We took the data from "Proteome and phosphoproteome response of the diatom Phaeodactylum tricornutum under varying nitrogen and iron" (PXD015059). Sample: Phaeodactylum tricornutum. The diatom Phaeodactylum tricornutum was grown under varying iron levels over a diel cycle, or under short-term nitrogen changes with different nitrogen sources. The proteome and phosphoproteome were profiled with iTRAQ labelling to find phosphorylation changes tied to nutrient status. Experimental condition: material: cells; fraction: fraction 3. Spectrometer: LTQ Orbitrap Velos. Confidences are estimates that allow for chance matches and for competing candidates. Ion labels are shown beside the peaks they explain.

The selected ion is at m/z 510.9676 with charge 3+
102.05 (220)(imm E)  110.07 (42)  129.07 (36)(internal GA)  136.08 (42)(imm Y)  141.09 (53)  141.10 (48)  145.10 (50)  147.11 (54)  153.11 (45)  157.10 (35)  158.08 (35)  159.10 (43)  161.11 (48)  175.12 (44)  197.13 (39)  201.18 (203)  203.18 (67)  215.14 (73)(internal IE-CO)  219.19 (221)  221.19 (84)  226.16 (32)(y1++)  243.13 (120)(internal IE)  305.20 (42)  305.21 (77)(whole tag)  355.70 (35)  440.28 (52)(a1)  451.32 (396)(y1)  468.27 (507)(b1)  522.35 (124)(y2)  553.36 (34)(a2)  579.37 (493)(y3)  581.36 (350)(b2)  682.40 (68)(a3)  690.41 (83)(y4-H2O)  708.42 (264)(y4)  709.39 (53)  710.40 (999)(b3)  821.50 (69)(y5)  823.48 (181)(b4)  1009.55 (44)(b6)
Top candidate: [+304.2054]-YIEIEGAK[+304.2054], 99%
Calculated mass: 1529.8915 Da | Intensity explained: 77% | Cleavages seen: 7 of 7 | Neutral mass: 1529.881 Da | Order taken from the database: none